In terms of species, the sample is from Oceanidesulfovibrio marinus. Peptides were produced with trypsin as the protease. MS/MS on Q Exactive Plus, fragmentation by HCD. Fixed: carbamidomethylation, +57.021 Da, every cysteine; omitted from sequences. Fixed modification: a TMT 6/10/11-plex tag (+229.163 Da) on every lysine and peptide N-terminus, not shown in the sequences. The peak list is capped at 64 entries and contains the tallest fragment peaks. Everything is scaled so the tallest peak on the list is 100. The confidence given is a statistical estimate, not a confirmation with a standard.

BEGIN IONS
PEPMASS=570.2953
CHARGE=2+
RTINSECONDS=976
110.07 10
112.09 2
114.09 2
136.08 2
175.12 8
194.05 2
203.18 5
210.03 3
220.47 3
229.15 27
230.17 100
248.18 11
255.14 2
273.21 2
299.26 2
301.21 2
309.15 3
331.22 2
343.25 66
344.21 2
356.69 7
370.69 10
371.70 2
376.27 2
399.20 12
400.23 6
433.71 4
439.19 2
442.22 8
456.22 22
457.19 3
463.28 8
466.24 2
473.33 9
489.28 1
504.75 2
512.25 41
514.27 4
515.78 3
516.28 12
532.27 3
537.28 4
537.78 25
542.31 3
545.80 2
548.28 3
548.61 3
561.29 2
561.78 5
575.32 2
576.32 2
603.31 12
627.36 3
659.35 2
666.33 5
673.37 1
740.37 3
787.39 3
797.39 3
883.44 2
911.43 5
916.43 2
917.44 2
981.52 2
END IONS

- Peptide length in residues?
  Its length is 9 residues.

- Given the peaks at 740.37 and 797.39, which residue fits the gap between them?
  A residue mass of 57.02, that of glycine (G), matches the observed gap of 57.02.

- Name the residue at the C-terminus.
  Leucine or isoleucine, L/I.

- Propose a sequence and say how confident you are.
  - ACAAHGNPL	99%

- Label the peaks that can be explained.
  y_2 229.15, y_5 537.28, b_1 301.21, b_3 532.27, b_4 603.31, b_5 740.37, b_5 2+ 370.69, b_6 797.39, b_6 2+ 399.20, b_7 911.43, b_7 2+ 456.22, b_8 2+ 504.75, y_1-H2O 114.09, a_1 273.21, a_4 575.32, a_7 883.44, parent-H2O 2+ 561.29, parent-NH3 2+ 561.78, immonium H 110.07, cleaved tag 230.17

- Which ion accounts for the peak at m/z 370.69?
  What appears at m/z 370.69 is b_5 2+, namely the first 5 residues (ACAAH), charge 2+.

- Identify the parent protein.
  4-hydroxy-tetrahydrodipicolinate reductase (dapB, A0ABX6NEU1), residues 81 to 89.